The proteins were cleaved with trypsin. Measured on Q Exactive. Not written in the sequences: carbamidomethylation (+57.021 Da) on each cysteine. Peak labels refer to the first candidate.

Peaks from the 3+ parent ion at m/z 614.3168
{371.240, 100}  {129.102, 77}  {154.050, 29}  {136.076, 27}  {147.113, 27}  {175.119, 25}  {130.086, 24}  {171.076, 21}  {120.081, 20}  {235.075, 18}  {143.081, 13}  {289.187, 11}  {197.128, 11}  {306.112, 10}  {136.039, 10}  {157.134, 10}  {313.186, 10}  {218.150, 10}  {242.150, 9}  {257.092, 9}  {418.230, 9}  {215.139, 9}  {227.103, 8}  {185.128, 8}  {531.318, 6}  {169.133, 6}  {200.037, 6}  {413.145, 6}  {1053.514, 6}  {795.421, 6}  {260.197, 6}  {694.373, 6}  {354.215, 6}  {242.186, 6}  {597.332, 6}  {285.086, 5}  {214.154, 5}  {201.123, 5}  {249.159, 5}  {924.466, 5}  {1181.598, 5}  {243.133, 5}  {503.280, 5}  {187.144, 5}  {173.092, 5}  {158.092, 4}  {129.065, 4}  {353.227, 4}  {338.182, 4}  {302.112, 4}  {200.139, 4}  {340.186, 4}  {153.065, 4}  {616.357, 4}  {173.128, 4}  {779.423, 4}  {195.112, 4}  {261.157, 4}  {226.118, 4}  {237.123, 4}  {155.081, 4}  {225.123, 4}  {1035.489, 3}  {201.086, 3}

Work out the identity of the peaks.
147.113,y1 +K
218.150,y2 +A
289.187,y3 +A
418.230,y4 +E
531.318,y5 +I
694.373,y6 +Y
795.421,y7 +T
924.466,y8 +E
1053.514,y9 +E
1181.598,y10 +K
235.075,b2 +SM(ox)
306.112,b3 +A
129.102,y1-H2O
130.086,y1-NH3
200.139,y2-H2O
201.123,y2-NH3
1035.489,y9-H2O
171.076,b2-CH4SO
313.186,int. ALQ
136.076,Imm-Y

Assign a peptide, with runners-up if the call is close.
1) SM(ox)ALQIKEETYIEAAK | 99%

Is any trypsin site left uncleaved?
The chain stayed uncut after K7, which makes 1.

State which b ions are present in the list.
b2 and b3.